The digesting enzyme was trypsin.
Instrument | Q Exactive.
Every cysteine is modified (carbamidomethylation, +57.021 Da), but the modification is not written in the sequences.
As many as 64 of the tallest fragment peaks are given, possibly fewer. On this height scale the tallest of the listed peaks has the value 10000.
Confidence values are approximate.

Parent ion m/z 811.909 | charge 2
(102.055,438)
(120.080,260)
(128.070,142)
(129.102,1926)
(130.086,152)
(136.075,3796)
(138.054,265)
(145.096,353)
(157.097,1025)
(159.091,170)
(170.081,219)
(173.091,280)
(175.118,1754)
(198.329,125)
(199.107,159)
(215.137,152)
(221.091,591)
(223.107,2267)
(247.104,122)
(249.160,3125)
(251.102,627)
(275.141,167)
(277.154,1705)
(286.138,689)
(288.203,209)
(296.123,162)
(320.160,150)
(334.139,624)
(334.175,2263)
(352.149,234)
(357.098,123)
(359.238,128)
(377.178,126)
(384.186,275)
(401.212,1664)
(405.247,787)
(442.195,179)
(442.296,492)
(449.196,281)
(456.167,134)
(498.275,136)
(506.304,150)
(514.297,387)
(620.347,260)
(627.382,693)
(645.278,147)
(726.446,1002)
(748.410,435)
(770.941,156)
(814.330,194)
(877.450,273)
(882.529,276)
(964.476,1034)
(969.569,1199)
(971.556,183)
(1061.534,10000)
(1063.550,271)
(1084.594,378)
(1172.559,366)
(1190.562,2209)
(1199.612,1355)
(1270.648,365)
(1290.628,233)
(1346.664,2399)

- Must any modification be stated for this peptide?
  No, none to report.

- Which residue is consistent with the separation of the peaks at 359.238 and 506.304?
  They sit 147.066 apart, and that matches phenylalanine (F) (residue mass 147.068).

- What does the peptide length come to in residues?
  Residues: 14.

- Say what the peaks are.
  175.118 y1 +R; 288.203 y2 +L; 359.238 y3 +A; 506.304 y4 +F; 620.347 y5 +N; 748.410 y6 +Q; 877.450 y7 +E; 964.476 y8 +S; 1061.534 y9 +P; 1346.664 y12 +GVE; 277.154 b2 +LY; 334.175 b3 +G; 1172.559 y10-H2O; 249.160 a2; 129.102 int. GV-CO; 157.097 int. GV; 221.091 int. YG; 286.138 int. GVE; 320.160 int. YGV; 442.195 int. PSEQ; 102.055 E immonium; 120.080 F immonium; 136.075 Y immonium

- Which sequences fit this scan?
  LYGVEPSEQNFALR (confidence 99%)